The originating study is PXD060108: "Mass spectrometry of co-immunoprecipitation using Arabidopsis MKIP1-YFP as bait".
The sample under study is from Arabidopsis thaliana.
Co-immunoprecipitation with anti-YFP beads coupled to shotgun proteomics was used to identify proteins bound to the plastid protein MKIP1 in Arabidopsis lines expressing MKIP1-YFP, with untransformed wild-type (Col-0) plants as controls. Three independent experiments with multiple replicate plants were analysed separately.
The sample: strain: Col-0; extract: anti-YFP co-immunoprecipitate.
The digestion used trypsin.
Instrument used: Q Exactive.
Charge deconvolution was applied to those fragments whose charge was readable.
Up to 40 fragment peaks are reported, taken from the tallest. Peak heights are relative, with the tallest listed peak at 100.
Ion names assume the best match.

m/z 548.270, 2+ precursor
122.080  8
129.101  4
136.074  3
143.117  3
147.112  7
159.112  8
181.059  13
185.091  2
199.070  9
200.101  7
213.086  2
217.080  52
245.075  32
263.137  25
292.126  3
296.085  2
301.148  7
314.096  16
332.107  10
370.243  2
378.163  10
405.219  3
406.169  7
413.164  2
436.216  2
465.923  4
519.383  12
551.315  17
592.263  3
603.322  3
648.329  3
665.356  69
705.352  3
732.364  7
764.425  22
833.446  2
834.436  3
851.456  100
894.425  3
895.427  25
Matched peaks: y7 (851.456); y5 (665.356); a2 (217.080); b2 (245.075); y6 (764.425); y4 (551.315); b3-H2O (314.096); b3 (332.107); internal-SVN (301.148); y1 (147.112); internal-NYQ (406.169); y1-H2O (129.101); y5-NH3 (648.329); immonium Y (136.074); internal-YQ (292.126); y7-NH3 (834.436); y3-H2O (370.243); b4-H2O (413.164); y7-H2O (833.446)
Candidates, best first: {"DESVNYQLK": "secure, 99%"}
Mods: none
Elemental formula: C47H74N12O18
Matched intensity: 70%
Bonds covered: 5 of 8
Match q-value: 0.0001
Source protein: ERBB-3 BINDING PROTEIN 1 (EBP1, Q96327)
Position in protein: 248-256
Taxon: Arabidopsis thaliana
Neutral mass: 1094.525 Da
Order not shown by the fragments: D1-E2, Y6-L8